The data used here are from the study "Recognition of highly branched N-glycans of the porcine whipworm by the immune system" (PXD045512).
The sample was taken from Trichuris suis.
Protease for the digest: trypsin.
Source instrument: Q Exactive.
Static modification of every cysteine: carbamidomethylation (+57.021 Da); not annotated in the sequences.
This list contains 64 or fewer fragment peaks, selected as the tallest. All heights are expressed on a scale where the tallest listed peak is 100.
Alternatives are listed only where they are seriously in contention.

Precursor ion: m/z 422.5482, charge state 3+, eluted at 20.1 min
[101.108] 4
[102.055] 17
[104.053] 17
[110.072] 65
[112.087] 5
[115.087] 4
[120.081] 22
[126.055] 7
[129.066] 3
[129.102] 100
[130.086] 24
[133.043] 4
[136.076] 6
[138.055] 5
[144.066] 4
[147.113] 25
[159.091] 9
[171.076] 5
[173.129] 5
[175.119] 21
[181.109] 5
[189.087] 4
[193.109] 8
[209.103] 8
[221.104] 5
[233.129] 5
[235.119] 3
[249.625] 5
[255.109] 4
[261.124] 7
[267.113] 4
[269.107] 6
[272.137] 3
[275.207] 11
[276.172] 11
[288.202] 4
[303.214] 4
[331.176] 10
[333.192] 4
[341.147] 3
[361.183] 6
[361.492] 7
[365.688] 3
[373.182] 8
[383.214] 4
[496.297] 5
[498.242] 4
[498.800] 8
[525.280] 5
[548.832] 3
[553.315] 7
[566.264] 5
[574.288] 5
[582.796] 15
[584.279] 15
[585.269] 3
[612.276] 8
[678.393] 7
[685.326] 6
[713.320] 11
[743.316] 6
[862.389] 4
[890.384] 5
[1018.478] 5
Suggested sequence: TDRPNEMFKK
Confidence: 0.99
Bond coverage: 7 of 9; Precursor neutral mass: 1264.623 Da
Fragment matches: K immonium at 101.108 | E immonium at 102.055 | M immonium at 104.053 | R-NH3 immonium at 112.087 | F immonium at 120.081 | y1-H2O at 129.102 | y1-NH3 at 130.086 | y1 at 147.113 | a2 at 189.087 | y2 at 275.207 | int. PNE at 341.147 | b3 at 373.182 | y8++ at 525.280 | y4 at 553.315 | b5-H2O at 566.264 | y9++ at 582.796 | b5 at 584.279 | a6 at 685.326 | b6 at 713.320